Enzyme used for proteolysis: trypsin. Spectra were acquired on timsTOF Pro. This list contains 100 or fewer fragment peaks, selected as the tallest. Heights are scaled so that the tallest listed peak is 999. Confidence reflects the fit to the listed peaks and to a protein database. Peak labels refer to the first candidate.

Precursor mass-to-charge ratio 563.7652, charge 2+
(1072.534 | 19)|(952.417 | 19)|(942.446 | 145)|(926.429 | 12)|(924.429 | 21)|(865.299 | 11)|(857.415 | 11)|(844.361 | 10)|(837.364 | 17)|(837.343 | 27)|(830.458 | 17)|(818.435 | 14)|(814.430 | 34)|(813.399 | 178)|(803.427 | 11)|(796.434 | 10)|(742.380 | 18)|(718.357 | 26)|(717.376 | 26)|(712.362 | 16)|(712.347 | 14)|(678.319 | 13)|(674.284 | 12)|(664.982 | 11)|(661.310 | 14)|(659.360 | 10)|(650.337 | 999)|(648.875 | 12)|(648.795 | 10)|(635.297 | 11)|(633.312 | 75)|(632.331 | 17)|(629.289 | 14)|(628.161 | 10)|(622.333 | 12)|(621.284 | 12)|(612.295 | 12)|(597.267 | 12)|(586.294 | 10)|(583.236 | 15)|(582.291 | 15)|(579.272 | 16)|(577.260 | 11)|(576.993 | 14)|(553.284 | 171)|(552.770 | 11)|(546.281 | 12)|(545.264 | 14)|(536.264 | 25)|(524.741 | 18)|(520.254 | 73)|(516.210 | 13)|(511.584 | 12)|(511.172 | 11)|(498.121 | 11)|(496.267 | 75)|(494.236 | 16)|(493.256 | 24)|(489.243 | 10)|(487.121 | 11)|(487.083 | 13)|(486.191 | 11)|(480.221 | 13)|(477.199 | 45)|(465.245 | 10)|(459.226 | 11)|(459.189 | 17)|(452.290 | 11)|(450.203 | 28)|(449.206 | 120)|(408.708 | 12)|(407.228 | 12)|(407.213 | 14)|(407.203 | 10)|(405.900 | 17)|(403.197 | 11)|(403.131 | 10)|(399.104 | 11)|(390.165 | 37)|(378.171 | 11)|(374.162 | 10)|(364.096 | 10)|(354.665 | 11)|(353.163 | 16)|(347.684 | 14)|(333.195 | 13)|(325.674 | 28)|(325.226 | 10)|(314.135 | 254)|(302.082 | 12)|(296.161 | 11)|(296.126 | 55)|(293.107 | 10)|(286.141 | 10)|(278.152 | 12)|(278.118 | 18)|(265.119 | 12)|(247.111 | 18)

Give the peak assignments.
496.267: y4
553.284: y5 +G
650.337: y6 +P
325.674: y6^2
813.399: y7 +Y
407.203: y7^2
942.446: y8 +E
520.254: y9^2 +P
314.135: b3 +SPE
477.199: b4 +Y
952.417: b9
536.264: y5-NH3
632.331: y6-H2O
633.312: y6-NH3
924.429: y8-H2O
296.126: b3-H2O
459.189: b4-H2O
286.141: a3
449.206: a4
390.165: internal-PEY

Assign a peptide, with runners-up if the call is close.
- SPEYPGPSHR | confident, 99%